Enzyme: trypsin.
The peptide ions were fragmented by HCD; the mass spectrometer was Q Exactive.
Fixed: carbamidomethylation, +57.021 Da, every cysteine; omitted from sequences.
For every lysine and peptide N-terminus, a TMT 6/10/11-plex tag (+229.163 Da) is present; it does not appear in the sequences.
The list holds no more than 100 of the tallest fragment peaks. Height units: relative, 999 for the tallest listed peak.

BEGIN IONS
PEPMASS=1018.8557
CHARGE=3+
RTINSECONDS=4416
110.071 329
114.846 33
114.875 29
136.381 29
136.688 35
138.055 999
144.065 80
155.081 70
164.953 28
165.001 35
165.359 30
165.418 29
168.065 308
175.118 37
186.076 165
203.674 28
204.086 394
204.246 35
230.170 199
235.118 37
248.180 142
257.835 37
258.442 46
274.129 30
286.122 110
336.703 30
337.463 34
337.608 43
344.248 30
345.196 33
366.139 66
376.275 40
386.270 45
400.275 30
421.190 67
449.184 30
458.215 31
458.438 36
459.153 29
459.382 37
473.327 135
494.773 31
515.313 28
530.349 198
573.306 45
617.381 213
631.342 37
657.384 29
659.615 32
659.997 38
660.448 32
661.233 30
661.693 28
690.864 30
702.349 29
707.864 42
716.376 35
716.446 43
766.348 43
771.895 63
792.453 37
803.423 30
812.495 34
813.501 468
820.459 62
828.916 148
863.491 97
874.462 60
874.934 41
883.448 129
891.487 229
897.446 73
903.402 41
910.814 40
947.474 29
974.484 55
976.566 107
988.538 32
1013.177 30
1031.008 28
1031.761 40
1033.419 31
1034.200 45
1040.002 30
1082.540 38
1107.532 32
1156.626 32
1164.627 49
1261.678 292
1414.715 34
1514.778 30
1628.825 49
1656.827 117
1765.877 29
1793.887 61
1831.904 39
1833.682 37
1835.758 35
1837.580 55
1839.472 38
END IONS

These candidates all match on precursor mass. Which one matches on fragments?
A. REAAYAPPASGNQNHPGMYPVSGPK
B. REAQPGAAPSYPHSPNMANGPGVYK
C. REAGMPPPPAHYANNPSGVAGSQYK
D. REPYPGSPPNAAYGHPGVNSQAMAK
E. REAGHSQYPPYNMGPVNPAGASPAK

Choose A, REAAYAPPASGNQNHPGMYPVSGPK. Matched b and y ions stand at 27 for A, 4 for B, 3 for C, 3 for D and 3 for E.

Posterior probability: 0.99
Matched peaks: 110.071 imm H, 155.081 internal PG, 230.170 tag ion, 235.118 internal HP, 286.122 internal PGM, 376.275 y_1, 386.270 b_1, 449.184 internal PGMY, 473.327 y_2, 494.773 b_7^2, 515.313 b_2, 530.349 y_3, 617.381 y_4, 631.342 y_10^2, 657.384 b_4, 690.864 y_11-H2O^2, 707.864 b_12^2, 716.446 y_5, 771.895 b_13^2, 803.423 b_5-NH3, 813.501 y_6, 828.916 b_14^2, 863.491 a_6, 874.462 b_6-NH3, 891.487 b_6, 897.446 b_15^2, 974.484 b_17^2, 976.566 y_7, 988.538 b_7, 1013.177 p-NH3^3, 1040.002 b_18^2, 1082.540 y_19^2, 1156.626 b_9, 1164.627 y_9, 1261.678 y_10, 1414.715 b_12, 1628.825 a_14, 1656.827 b_14, 1765.877 a_15, 1793.887 b_15